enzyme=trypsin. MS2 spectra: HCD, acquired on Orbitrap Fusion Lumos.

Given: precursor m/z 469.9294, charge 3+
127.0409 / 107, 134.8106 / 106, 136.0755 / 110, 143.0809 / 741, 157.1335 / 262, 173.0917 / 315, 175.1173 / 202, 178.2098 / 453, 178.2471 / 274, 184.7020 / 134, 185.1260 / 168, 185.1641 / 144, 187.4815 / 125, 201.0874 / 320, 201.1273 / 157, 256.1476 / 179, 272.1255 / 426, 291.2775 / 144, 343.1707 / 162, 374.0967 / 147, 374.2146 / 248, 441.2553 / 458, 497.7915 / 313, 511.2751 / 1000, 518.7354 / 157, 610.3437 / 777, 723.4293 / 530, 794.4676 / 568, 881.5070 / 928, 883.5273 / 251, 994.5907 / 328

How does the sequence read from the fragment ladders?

The precursor at m/z 469.9294, charge 3+, has a neutral mass of 1406.766 Da.

The y-ion series, read from the C-terminus, with a start of 19.018 (water plus a proton):
y1 175.1173: +156.0995 = R
y3 374.2146: +199.0973 = a gap that may be A + Q (this step gives no order)
y4 511.2751: +137.0605 = H
y5 610.3437: +99.0686 = V
y6 723.4293: +113.0856 = L/I
y7 794.4676: +71.0383 = A
y8 881.5070: +87.0394 = S
y9 994.5907: +113.0837 = L/I
From the final y ion to the whole peptide (MH+): 413.18 = a gap of unknown composition

b series from the N-terminal end, starting value H+ (1.007):
b2 143.0809: +142.0736 = tentatively A + A
b3 272.1255: +129.0446 = E

From b 272.1255, y 994.5907 and the neutral mass: 142.06 = tentatively A + A

These singly charged ions give only part of the sequence: (142.0736 Da)E(142.06 Da)LSALVH(199.0973 Da)R. Each L may be isoleucine.

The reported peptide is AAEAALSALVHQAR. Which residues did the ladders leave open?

AA weighs 142.074, for the gap of 142.0736.
AA weighs 142.074, for the gap of 142.06.
QA weighs 199.096, for the gap of 199.0973.
The whole peptide comes to 1406.763 Da, against 1406.766 measured.

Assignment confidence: 0.99
Peaks accounted for: 175.1173 [y1], 374.2146 [y3], 511.2751 [y4], 610.3437 [y5], 723.4293 [y6], 794.4676 [y7], 881.5070 [y8], 441.2553 [y8++], 994.5907 [y9], 497.7915 [y9++], 143.0809 [b2], 272.1255 [b3], 173.0917 [int. AE-CO], 201.0874 [int. AE]